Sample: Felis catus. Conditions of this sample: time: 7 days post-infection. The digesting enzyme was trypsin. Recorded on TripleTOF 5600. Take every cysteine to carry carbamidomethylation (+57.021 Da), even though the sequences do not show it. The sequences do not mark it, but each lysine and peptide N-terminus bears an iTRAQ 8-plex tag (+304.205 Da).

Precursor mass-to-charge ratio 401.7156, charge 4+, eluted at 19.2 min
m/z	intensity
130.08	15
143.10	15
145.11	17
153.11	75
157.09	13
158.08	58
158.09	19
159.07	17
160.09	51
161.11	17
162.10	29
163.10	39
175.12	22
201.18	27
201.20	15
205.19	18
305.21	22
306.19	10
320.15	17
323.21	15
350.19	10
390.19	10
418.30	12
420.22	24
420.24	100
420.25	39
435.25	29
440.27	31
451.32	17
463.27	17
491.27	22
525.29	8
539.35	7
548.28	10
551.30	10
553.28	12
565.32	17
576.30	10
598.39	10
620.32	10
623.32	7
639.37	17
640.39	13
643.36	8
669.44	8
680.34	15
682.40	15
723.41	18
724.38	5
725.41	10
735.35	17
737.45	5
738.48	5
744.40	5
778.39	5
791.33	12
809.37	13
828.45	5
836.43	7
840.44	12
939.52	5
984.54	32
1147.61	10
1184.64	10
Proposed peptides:
1. DEADFRDK (prob. 0.95)
Modifications: only the fixed ones
Molecular formula: C55[13C]14H110N18[15N]2O23
Error: -8.1 ppm
Share of listed intensity explained: 18%
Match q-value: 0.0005
Residues the ladder does not order: E2-A3, F5-D7
Labelled peaks: 420.24 is b1 | 435.25 is y4^2+ | 451.32 is y1 | 620.32 is b3 | 735.35 is b4 | 984.54 is y5 | 1184.64 is y7